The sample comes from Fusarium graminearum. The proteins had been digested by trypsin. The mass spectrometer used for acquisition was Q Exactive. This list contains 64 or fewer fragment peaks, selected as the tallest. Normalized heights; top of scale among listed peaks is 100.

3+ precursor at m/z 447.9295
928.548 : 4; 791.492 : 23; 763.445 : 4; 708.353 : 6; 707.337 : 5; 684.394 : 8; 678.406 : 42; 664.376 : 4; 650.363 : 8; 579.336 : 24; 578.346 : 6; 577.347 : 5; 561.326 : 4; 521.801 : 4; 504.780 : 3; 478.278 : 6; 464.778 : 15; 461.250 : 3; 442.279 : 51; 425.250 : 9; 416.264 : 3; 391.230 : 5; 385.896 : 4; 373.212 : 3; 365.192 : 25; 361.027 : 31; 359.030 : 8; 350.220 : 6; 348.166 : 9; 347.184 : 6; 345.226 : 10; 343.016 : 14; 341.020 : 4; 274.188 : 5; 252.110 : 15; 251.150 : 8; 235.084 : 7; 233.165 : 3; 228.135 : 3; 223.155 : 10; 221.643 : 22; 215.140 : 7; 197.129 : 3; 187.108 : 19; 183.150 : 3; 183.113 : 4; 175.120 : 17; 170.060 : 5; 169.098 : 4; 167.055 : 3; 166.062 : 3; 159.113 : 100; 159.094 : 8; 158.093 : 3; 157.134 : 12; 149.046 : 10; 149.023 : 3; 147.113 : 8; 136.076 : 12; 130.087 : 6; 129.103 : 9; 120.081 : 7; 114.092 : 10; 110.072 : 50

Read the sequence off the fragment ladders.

Precursor record: m/z 447.9295 | charge 3+ | neutral mass 1340.767 Da.

y ions: C-terminus first, starting mass water plus a proton (19.018):
y1 175.120: +156.102 = R
y2 274.188: +99.068 = V
y3 345.226: +71.038 = A
y4 442.279: +97.053 = P
y5 579.336: +137.057 = H
y6 678.406: +99.070 = V
y7 791.492: +113.086 = L/I
y8 928.548: +137.056 = H
Beyond the last y ion, up to the whole peptide (MH+): 413.23 = an unresolved gap

Starting from a proton (1.007), the b series reads from the N-terminus:
b2 187.108: +186.101 = perhaps S + V (order unknown)
b? 664.376: +477.268 = an unresolved gap
b? 763.445: +99.069 = V

From b 187.108, y 928.548 and the neutral mass: 227.13 = perhaps A + R, or L/I + N, or Q + V (order unknown)

So far the sequence reads [186.101 Da][227.13 Da]HLVHPAVR, with masses in place of the unread parts. Each L may be isoleucine.

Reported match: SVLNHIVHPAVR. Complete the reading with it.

Gap 186.101 -> SV (186.100)
Gap 227.13 -> LN (227.127)
The peptide's calculated mass is 1340.768 Da.

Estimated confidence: 99%
Peak labels:
y1+: 175.120
y2+: 274.188
y3+: 345.226
y4+: 442.279
y4++: 221.643
y5+: 579.336
y6+: 678.406
y7+: 791.492
y8+: 928.548
y8++: 464.778
y9++: 521.801
y10++: 578.346
y10+++: 385.896
b2+: 187.108
b6+: 664.376
b7+: 763.445
y1-NH3+: 158.093
y4-NH3+: 425.250
b2-H2O+: 169.098
a2+: 159.113
HI-CO internal: 223.155
LN internal: 228.135
HI internal: 251.150
NH internal: 252.110
HIV internal: 350.220
LNH internal: 365.192
LNHI internal: 478.278
immonium H: 110.072